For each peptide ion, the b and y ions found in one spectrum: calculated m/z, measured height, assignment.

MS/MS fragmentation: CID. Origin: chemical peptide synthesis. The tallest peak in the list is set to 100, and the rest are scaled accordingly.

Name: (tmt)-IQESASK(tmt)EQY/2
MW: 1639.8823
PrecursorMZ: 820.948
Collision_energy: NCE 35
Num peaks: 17
343.2543 28 b1
471.3128 23 b2
600.3555 37 b3
601.8609 47 b7²⁺
666.3822 100 b8²⁺
687.3875 18 b4
730.4115 90 b9²⁺
758.4246 18 b5
796.4402 11 y4
845.4566 10 b6
883.4723 26 y5
954.5094 20 y6
1041.5414 58 y7
1170.5840 26 y8
1202.7145 3 b7
1298.6426 49 y9
1331.7571 4 b8

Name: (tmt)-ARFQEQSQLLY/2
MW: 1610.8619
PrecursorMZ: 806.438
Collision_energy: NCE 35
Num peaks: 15
295.1652 1 y2
431.2426 2 b5²⁺
457.3084 1 b2
495.2719 2 b6²⁺
538.7880 3 b7²⁺
602.8173 70 b8²⁺
604.3768 2 b3
659.3593 100 b9²⁺
715.9013 80 b10²⁺
732.4354 3 b4
861.4780 6 b5
989.5366 4 b6
1076.5686 3 b7
1204.6272 8 b8
1317.7113 6 b9

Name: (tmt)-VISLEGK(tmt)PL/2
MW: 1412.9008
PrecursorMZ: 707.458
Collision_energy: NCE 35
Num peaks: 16
229.1547 2 y2
329.2386 7 b1
442.3227 6 b2
443.2840 2 y6²⁺
529.3547 4 b3
586.4125 2 y3
593.3840 100 b7²⁺
642.4388 10 b4
643.4340 25 y4
771.4814 8 b5
772.4766 9 y5
828.5028 1 b6
885.5607 2 y6
972.5927 9 y7
1085.6768 9 y8
1185.7607 5 b7

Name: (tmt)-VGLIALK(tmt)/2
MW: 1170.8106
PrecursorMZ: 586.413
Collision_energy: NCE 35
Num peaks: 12
329.2386 43 b1
376.2757 62 y1
386.2601 29 b2
489.3598 55 y2
499.3441 93 b3
560.3969 84 y3
612.4282 60 b4
673.4810 65 y4
683.4653 61 b5
786.5651 15 y5
796.5494 37 b6
843.5865 100 y6

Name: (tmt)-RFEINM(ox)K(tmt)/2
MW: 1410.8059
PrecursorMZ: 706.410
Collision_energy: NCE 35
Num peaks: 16
376.2757 38 y1
386.2713 43 b1
388.2368 2 b4²⁺
445.2583 2 b5²⁺
513.7782 2 y6²⁺
518.7760 7 b6²⁺
523.3112 12 y2
533.3397 11 b2
637.3541 16 y3
662.3823 100 b3
750.4381 47 y4
775.4664 18 b4
879.4807 10 y5
889.5093 21 b5
1026.5492 37 y6
1036.5447 17 b6

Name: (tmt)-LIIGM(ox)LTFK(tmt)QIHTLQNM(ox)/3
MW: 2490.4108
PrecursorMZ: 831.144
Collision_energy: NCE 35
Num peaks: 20
343.2543 2 b1
408.1548 1 y3
456.3383 2 b2
521.2388 1 y4
569.4224 1 b3
622.2865 2 y5
679.3766 2 y9²⁺
746.4723 3 b9²⁺
752.9108 2 y10²⁺
759.3454 5 y6
773.4792 2 b5
810.5016 100 b10²⁺
867.0436 7 b11²⁺
872.4294 1 y7
935.5731 12 b12²⁺
986.0969 5 b13²⁺
987.6110 1 b7
1042.6389 6 b14²⁺
1075.0892 3 y16²⁺
1106.6682 6 b15²⁺

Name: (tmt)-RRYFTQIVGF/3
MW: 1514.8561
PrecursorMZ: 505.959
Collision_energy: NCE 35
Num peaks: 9
166.0863 15 y1
223.1077 21 y2
322.1761 3 y3
477.2796 2 b5²⁺
541.3088 11 b6²⁺
542.3724 9 b2
597.8509 47 b7²⁺
647.3851 100 b8²⁺
675.8958 67 b9²⁺

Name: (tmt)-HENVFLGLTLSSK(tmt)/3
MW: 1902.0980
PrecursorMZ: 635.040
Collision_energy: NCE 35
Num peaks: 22
355.1952 3 b4²⁺
376.2757 60 y1
382.7394 1 y5²⁺
428.7294 6 b5²⁺
463.3078 56 y2
485.2714 8 b6²⁺
513.7822 17 b7²⁺
524.3342 1 y8²⁺
550.3398 78 y3
570.3242 18 b8²⁺
597.8684 3 y9²⁺
620.8480 46 b9²⁺
663.4238 21 y4
677.3900 22 b10²⁺
709.3831 1 b4
720.9061 100 b11²⁺
764.4716 56 y5
856.4515 4 b5
934.5771 3 y7
969.5355 4 b6
1026.5570 3 b7
1139.6411 3 b8

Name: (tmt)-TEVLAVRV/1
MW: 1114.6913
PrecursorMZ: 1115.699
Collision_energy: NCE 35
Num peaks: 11
331.2179 3 b1
444.2929 3 y4
460.2605 27 b2
557.3770 16 y5
559.3289 39 b3
656.4454 55 y6
672.4130 68 b4
743.4501 100 b5
785.4880 5 y7
842.5185 82 b6
998.6196 62 b7

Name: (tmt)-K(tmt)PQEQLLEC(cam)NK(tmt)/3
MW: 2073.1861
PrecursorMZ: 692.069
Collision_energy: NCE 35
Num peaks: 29
294.2177 6 b1²⁺
325.6783 2 y3²⁺
376.2757 15 y1
406.7733 5 b3²⁺
446.7416 1 y5²⁺
471.2946 23 b4²⁺
490.3187 18 y2
503.2837 1 y6²⁺
535.3240 59 b5²⁺
587.4281 30 b1
591.8660 100 b6²⁺
648.4080 45 b7²⁺
650.3493 49 y3
712.9293 49 b8²⁺
744.3899 9 y10²⁺
779.3919 54 y4
792.9446 12 b9²⁺
812.5394 3 b3
849.9661 6 b10²⁺
892.4760 34 y5
941.5820 5 b4
1005.5601 11 y6
1069.6406 4 b5
1133.6187 5 y7
1182.7247 4 b6
1262.6613 2 y8
1295.8087 3 b7
1424.8513 2 b8
1487.7726 6 y10

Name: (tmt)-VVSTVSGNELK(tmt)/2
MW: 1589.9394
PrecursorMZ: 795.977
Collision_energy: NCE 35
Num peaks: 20
329.2386 41 b1
376.2757 33 y1
428.3070 38 b2
489.3598 35 y2
515.3391 22 b3
616.3867 33 b4
618.4024 11 y3
715.4551 43 b5
732.4453 11 y4
789.4668 23 y5
802.4872 10 b6
859.5087 8 b7
876.4988 100 y6
973.5516 9 b8
975.5672 32 y7
1076.6149 23 y8
1102.5941 33 b9
1163.6470 70 y9
1215.6782 27 b10
1262.7153 68 y10

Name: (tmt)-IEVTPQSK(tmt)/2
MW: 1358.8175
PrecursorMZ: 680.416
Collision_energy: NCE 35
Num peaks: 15
343.2543 30 b1
344.7132 7 y4²⁺
376.2757 17 y1
444.7712 9 y6²⁺
463.3078 27 y2
472.2969 79 b2
509.2925 1 y7²⁺
571.3653 59 b3
591.3663 10 y3
688.4191 100 y4
789.4668 66 y5
888.5352 48 y6
897.5243 9 b6
984.5563 9 b7
1017.5778 54 y7

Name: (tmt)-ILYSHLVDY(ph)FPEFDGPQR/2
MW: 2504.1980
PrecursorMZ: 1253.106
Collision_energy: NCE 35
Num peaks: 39
400.2303 1 y3
456.3383 16 b2
457.2518 100 y4
572.2787 8 y5
619.4017 19 b3
668.2739 2 y10²⁺
706.4337 21 b4
707.3545 7 b9²⁺
719.3471 16 y6
775.3216 1 y12²⁺
829.4151 3 b11²⁺
831.8636 2 y13²⁺
843.4926 28 b5
848.3897 4 y7
900.3931 4 y14²⁺
943.9091 2 y15²⁺
945.4424 45 y8
956.5767 39 b6
967.4706 1 b13²⁺
1024.9840 8 b14²⁺
1025.4408 9 y16²⁺
1053.4948 3 b15²⁺
1055.6451 34 b7
1081.9828 28 y17²⁺
1092.5109 17 y9
1102.0211 3 b16²⁺
1166.0504 5 b17²⁺
1170.6720 83 b8
1335.5405 51 y10
1413.7017 13 b9
1450.5675 21 y11
1549.6359 18 y12
1560.7701 29 b10
1657.8229 1 b11
1662.7200 14 y13
1786.8655 11 b12
1799.7789 6 y14
1886.8109 9 y15
1933.9338 5 b13